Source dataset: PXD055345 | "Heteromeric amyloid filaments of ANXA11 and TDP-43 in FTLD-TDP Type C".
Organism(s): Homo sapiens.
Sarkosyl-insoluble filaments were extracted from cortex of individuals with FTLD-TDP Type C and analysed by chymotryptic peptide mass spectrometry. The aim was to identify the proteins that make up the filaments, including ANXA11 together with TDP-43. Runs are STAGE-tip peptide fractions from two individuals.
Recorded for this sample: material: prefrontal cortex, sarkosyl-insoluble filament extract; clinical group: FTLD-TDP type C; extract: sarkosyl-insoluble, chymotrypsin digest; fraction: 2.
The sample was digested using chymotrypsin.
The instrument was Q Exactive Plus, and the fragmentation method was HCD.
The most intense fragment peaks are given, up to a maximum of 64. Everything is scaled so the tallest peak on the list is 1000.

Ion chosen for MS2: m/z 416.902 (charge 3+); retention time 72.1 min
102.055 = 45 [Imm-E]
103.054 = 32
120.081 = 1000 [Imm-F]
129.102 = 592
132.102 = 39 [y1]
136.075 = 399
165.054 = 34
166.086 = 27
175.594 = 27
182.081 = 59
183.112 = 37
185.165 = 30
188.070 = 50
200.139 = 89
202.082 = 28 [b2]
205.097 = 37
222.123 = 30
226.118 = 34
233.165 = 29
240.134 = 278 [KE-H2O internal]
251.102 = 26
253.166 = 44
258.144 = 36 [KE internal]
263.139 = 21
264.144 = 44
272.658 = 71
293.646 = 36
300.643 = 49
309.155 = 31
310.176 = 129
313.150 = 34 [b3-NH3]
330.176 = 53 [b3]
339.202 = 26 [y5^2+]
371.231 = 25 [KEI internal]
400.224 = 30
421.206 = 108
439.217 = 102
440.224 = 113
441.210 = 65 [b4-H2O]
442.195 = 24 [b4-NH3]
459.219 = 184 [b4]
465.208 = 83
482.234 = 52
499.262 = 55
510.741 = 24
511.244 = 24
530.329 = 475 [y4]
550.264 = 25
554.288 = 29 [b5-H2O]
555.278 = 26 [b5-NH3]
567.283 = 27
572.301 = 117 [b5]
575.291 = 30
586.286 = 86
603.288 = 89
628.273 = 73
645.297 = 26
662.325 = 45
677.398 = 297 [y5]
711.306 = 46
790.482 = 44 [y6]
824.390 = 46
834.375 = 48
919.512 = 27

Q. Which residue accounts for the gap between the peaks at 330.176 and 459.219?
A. The spacing comes out at 129.043. That corresponds to glutamate (E), residue mass 129.043.

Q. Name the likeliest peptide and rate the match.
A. SNKEIFLREL
ID confidence: very strong

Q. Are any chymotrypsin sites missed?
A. Count: 2. Location: after F6 and L7.

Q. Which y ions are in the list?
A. y1, y4, y5 and y6.

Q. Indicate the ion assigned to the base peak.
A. That peak, m/z 120.081, is Imm-F: the immonium ion of phenylalanine.

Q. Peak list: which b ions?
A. b2, b3, b4 and b5.